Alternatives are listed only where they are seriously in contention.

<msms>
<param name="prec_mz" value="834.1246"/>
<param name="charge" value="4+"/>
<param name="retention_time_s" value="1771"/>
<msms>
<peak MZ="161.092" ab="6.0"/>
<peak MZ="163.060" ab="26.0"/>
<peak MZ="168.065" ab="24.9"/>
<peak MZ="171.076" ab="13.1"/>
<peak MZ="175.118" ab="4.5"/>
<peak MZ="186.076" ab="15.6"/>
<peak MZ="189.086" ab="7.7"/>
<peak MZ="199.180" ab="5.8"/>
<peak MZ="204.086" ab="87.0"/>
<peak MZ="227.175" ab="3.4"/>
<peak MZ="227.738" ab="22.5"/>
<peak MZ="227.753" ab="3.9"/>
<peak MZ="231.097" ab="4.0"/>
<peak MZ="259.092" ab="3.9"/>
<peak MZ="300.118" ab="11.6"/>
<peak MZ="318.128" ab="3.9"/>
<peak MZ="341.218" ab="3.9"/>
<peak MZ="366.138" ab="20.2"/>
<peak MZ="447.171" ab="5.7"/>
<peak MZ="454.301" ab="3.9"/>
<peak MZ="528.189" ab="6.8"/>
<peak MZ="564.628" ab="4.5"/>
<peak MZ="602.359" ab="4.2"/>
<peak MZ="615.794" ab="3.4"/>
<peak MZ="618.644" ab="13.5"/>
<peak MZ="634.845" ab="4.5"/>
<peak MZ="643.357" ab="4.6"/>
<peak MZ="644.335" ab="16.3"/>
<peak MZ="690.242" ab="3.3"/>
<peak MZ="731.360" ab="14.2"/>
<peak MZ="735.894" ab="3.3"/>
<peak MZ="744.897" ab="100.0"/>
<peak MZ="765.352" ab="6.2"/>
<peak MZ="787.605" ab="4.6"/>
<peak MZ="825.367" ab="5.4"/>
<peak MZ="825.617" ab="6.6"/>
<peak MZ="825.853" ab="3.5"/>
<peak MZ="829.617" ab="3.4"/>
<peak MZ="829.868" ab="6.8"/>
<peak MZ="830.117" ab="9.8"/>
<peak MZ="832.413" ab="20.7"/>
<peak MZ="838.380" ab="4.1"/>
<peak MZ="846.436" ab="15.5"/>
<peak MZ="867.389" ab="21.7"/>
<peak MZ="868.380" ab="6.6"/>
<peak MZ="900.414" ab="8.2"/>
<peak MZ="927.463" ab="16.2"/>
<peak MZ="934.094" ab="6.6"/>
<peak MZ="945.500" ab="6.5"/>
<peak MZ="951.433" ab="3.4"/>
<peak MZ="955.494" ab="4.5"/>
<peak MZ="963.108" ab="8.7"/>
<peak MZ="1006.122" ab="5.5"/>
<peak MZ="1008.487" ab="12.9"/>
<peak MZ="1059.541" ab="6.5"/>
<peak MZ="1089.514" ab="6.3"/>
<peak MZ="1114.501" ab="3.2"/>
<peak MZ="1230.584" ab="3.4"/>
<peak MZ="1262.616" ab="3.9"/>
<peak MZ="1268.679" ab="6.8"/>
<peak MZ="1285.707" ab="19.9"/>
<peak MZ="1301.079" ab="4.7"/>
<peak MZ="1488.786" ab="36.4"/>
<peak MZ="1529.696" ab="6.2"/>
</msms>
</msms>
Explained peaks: 175.118 -> y1 +R | 602.359 -> y5 | 955.494 -> y8 +SHE | 1230.584 -> y11 +GSM | 615.794 -> y11++ | 1529.696 -> y14 +PSD | 765.352 -> y14++ | 838.380 -> y24+++ | 900.414 -> y26+++ +VS | 934.094 -> y27+++ +T | 963.108 -> y28+++ +S | 1006.122 -> y29+++ +E | 189.086 -> b2 +ST | 318.128 -> b3 +E | 447.171 -> b4 +E | 171.076 -> b2-H2O | 300.118 -> b3-H2O | 161.092 -> a2 | 829.617 -> p-H2O++++ | 829.868 -> p-NH3++++ | 830.117 -> p-NH3++++ iso1
Peptide candidates:
1. STEESTVSNATSVEHSSAPSDGSMSHELSNLR (90%)
Modified residues: none; Molecular formula: C132H213N41O58S; Explained intensity: 18%; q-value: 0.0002

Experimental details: The sample was digested using trypsin. Which fragmentation method? HCD.